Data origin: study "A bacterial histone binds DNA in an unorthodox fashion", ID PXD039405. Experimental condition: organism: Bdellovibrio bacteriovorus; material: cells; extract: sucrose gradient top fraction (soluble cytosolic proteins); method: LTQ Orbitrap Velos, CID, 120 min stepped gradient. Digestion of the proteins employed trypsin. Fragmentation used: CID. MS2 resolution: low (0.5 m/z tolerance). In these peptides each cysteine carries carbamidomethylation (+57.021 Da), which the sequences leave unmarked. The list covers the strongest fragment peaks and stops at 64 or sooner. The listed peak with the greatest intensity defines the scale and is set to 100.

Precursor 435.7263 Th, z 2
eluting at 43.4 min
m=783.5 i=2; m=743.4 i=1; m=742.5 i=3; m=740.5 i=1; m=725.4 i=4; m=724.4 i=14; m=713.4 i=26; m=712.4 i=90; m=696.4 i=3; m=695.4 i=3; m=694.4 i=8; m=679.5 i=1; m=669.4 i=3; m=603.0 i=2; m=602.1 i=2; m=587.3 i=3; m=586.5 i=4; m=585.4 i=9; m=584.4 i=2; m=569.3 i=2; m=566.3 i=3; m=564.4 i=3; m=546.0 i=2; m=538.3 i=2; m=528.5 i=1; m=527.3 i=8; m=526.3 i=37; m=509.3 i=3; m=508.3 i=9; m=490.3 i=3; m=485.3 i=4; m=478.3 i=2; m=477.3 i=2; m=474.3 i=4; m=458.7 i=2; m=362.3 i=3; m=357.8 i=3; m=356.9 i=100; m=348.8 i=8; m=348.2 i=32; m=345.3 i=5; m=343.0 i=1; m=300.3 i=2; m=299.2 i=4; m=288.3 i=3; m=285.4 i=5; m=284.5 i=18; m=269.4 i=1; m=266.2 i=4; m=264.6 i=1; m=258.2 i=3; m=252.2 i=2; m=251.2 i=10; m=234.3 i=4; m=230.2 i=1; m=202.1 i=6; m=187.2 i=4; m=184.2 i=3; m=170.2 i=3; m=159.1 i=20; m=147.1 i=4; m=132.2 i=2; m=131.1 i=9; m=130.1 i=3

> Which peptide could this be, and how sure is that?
{"SAWELHK": "99%"}

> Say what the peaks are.
147.1  y1
526.3  y4
712.4  y5
356.9  y5++
783.5  y6
345.3  b3
474.3  b4
587.3  b5
724.4  b6
130.1  y1-NH3
266.2  y2-H2O
508.3  y4-H2O
694.4  y5-H2O
131.1  a2
527.3  y4 M+1
713.4  y5 M+1
725.4  b6 M+1

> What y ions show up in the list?
y1, y4, y5 and y6.

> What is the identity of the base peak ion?
m/z 356.9 is assigned as y5++, that is, the last 5 residues (WELHK), charge 2+.

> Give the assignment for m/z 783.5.
For m/z 783.5, the assignment is y6: the last 6 residues (AWELHK), charge 1+.

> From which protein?
Proline iminopeptidase (B9G79_02100, A0A1Z3N4P4, Bdellovibrio bacteriovorus), residues 273 to 279.